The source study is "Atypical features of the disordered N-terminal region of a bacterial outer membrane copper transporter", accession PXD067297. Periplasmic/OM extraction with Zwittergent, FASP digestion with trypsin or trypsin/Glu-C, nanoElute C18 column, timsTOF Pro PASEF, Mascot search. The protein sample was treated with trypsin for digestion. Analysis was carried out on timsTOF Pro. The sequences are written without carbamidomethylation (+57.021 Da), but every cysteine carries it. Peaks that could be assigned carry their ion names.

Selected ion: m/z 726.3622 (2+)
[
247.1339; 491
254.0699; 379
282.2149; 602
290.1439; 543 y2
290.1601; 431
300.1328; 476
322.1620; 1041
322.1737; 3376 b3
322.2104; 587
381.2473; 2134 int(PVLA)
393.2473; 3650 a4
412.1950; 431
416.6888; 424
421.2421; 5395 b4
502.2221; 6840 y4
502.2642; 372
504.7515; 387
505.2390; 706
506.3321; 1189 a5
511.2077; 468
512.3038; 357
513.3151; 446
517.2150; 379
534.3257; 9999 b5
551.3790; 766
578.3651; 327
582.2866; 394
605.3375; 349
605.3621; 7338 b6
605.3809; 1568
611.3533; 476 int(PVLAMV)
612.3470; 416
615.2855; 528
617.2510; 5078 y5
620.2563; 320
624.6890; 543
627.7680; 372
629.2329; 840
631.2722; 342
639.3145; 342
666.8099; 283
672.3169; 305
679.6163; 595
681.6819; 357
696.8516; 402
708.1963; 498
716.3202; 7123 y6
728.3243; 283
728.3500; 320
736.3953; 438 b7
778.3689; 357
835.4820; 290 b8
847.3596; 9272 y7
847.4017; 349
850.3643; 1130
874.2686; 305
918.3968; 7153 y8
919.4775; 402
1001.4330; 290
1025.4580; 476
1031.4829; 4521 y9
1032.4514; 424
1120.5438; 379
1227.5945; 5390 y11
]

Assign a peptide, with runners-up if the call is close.
(-17.03)-QLPVLAMVDPDDR [very high]

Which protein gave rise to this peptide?
Response regulator PleD (pleD, B8GZM2), residues 225 to 237.

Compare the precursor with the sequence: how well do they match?
The error is -1.9 ppm, given a calculated m/z of 726.3636.